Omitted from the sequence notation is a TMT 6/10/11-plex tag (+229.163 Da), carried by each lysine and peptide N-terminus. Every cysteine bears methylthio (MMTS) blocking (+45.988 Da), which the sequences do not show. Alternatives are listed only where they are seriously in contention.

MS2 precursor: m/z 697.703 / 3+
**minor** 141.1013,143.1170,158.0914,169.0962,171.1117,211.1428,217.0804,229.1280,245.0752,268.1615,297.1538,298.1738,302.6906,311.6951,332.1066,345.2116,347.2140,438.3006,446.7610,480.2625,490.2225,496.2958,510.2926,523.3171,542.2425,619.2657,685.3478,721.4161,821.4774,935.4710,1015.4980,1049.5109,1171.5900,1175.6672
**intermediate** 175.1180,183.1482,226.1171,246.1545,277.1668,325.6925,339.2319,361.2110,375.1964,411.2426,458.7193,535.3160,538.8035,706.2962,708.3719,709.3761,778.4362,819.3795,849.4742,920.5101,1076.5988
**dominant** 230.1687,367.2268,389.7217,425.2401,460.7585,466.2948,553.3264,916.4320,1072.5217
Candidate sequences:
#1 HVSPAGAAVGVPLSEDEAR | 99%
Mods: only the fixed ones
Formula: C87[13C]4H148N25[15N]O30
Monoisotopic mass: 2090.0959 Da
Explained intensity: 91%
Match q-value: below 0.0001
Precursor neutral mass: 2090.087 Da
Residues the ladder does not order: none
Peaks accounted for: 175.1180 = y1 | 246.1545 = y2 | 375.1964 = y3 | 490.2225 = y4 | 619.2657 = y5 | 706.2962 = y6 | 819.3795 = y7 | 916.4320 = y8 | 458.7193 = y8²⁺ | 1015.4980 = y9 | 1072.5217 = y10 | 1171.5900 = y11 | 367.2268 = b1 | 466.2948 = b2 | 553.3264 = b3 | 277.1668 = b3²⁺ | 325.6925 = b4²⁺ | 721.4161 = b5 | 361.2110 = b5²⁺ | 778.4362 = b6 | 389.7217 = b6²⁺ | 849.4742 = b7 | 425.2401 = b7²⁺ | 920.5101 = b8 | 460.7585 = b8²⁺ | 510.2926 = b9²⁺ | 1076.5988 = b10 | 538.8035 = b10²⁺ | 1175.6672 = b11 | 158.0914 = y1-NH3 | 229.1280 = y2-NH3 | 535.3160 = b3-H2O | 268.1615 = b3-H2O²⁺ | 339.2319 = a1 | 438.3006 = a2 | 821.4774 = a7 | 141.1013 = internal PA-CO | 143.1170 = internal AV-CO | 169.0962 = internal PA | 171.1117 = internal AV | 183.1482 = internal PL-CO | 211.1428 = internal PL | 217.0804 = internal SE | 226.1171 = internal PAG | 245.0752 = internal ED | 297.1538 = internal PAGA | 298.1738 = internal PLS | 332.1066 = internal SED | 542.2425 = internal PLSED | 230.1687 = intact tag

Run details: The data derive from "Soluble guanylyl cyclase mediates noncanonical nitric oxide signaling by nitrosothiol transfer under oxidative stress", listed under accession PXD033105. Species in the dataset: Mus musculus and Rattus norvegicus. The protein sample was treated with trypsin for digestion. Tandem mass spectra were obtained on Q Exactive HF.